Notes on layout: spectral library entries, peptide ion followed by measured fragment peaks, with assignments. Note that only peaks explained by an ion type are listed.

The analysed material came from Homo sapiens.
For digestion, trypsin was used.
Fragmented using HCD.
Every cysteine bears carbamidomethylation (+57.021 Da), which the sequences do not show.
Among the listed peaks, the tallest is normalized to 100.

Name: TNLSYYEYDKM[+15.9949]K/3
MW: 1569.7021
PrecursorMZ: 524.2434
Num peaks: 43
129.10 26 y1-H2O
130.09 9 y1-NH3
136.08 100 Imm-Y
147.11 13 y1
173.13 7 int LS-CO
183.11 6 int LS-H2O
188.10 9 a2
198.09 7 b2-H2O
199.07 13 b2-NH3
200.14 15 int NL-CO
201.12 6 int LS
216.10 70 b2
223.11 39 int SY-CO
228.13 9 int NL
244.13 6 int DK
251.10 13 int SY
265.12 9 int YE-CO
293.11 11 int YE
294.15 10 y2
299.14 21 int YY-CO
327.13 7 int YY
329.18 6 b3
399.19 7 b4-NH3
407.19 5 int YDK
422.24 10 y3
496.72 16 y7++
537.27 8 y4
546.26 6 y8-CH4SO++
578.26 26 y8++
589.77 8 y9-CH4SO++
621.77 28 y9++
636.34 9 y5-CH4SO
678.31 16 y10++
700.33 23 y5
726.82 6 y11-NH3++
727.32 7 y11-NH3++ M+1
765.38 13 y6-CH4SO
811.36 7 y6-H2O
829.38 23 y6
928.44 12 y7-CH4SO
992.44 29 y7
1155.50 11 y8
1242.54 8 y9
Certainty: 0.99

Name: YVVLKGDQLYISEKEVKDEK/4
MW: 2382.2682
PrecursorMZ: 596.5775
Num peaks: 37
129.10 45 y1-H2O
130.09 5 y1-NH3
136.08 100 Imm-Y
147.11 9 y1
171.15 4 int VV-CO
173.13 6 int IS-CO
185.17 14 int VL-CO
199.14 5 int VV
201.12 5 int IS
213.16 6 int VL
235.14 97 a2
242.19 5 int LK
258.15 17 y2-H2O
263.14 30 b2
276.16 25 y2
362.21 5 b3
373.17 5 y3-H2O
391.18 9 y3
519.28 5 y4
546.29 9 y9++
602.83 10 y10++
618.35 5 y5
637.00 25 y16+++
674.70 15 y17+++
684.36 15 y11++
707.72 36 y18+++
740.74 13 y19+++
747.39 7 y6
875.49 6 y7
881.95 5 y15-H2O++
882.44 6 y15-NH3++
890.96 30 y15++
903.49 5 b8
955.00 22 y16++
1011.54 5 y17++
1091.57 13 y9
1204.64 6 y10
Certainty: 0.99

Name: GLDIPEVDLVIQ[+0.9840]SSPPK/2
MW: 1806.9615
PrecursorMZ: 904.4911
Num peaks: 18
143.12 21 a2
147.11 5 y1
171.11 18 b2
227.10 20 int PE
244.17 3 y2
286.14 100 b3
326.17 17 int DIP
341.22 24 y3
441.20 7 int PEVD
554.28 7 int PEVDL
644.32 5 y6
705.38 18 y13++
705.89 22 y13++ M+1
757.41 8 y7
969.55 7 y9
1084.58 16 y10
1183.65 7 y11
1409.75 79 y13
Certainty: 0.99